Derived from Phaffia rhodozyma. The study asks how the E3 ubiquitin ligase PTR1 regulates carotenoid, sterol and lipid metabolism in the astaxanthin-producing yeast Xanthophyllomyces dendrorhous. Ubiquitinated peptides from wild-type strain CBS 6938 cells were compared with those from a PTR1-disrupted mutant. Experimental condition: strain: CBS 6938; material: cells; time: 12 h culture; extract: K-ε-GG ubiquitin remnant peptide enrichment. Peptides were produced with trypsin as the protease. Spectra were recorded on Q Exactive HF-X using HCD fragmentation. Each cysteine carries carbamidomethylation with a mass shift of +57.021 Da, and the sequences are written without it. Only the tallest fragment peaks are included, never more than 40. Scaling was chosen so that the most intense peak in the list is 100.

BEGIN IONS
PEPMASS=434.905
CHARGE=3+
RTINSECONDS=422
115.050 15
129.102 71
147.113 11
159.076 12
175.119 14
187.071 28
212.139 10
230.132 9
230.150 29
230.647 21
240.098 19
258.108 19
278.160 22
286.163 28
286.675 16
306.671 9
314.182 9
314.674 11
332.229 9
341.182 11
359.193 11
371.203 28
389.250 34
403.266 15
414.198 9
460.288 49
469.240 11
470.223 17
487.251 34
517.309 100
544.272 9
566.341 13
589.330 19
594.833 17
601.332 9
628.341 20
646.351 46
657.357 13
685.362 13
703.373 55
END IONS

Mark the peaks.
mz,ion
147.113,y1 +K
389.250,y2 +K[GG]
460.288,y3 +A
230.647,y3^2
517.309,y4 +G
646.351,y5 +E
703.373,y6 +G
601.332,y10^2
230.150,b2 +TK
359.193,b3 +E
487.251,b4 +Q
657.357,b6 +LG
129.102,y1-18
628.341,y5-18
314.674,y5-18^2
685.362,y6-18
212.139,b2-18
341.182,b3-18
469.240,b4-18
470.223,b4-17
159.076,internal GE-28
187.071,internal GE
240.098,internal EQ-18
258.108,internal EQ
314.182,internal AK[GG]
371.203,internal GAK[GG]

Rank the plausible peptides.
TKEQLGEGAK[GG]K, probability 0.99

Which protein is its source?
Inositol-3-phosphate synthase (A0A0F7ST93), residues 416 to 426.

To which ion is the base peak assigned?
Identity of m/z 517.309: y4 - the last 4 residues (GAKK), charge 1+.

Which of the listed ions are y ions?
y1, y2, y3, y4, y5, y6 and y10.